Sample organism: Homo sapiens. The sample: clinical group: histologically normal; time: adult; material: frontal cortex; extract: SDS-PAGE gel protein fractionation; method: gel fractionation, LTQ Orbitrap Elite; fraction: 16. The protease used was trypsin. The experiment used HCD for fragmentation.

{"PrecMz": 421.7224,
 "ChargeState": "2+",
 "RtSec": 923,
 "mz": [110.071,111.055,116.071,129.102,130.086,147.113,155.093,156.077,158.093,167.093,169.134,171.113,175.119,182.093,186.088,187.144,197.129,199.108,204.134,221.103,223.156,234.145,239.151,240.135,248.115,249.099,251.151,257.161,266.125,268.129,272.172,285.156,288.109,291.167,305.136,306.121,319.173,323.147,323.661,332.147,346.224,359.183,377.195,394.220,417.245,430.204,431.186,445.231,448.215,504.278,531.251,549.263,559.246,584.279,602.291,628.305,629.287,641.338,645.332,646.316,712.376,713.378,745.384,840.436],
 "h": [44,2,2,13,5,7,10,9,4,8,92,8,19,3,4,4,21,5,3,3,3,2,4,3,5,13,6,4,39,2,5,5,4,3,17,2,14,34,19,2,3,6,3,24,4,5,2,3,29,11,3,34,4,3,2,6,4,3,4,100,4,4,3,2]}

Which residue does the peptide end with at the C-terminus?
That is arginine (R).

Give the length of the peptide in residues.
The peptide is 8 residues long.

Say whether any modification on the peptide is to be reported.
Yes. What should be reported: deamidation on Q5.

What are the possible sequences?
  PVPTQ(+0.98)GSR (0.99)

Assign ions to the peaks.
* 646.316 = y6
* 169.134 = a2
* 549.263 = y5
* 448.215 = y4
* 197.129 = b2
* 323.661 = y6++
* 175.119 = y1
* 319.173 = y3
* 171.113 = PT-CO internal
* 628.305 = y6-H2O
* 430.204 = y4-H2O
* 199.108 = PT internal
* 629.287 = y6-NH3
* 158.093 = y1-NH3
* 531.251 = y5-H2O
* 745.384 = y7
* 431.186 = y4-NH3

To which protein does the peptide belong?
2',3'-cyclic-nucleotide 3'-phosphodiesterase (CNP, P09543), residues 403 to 410.

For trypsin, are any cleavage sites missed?
None present.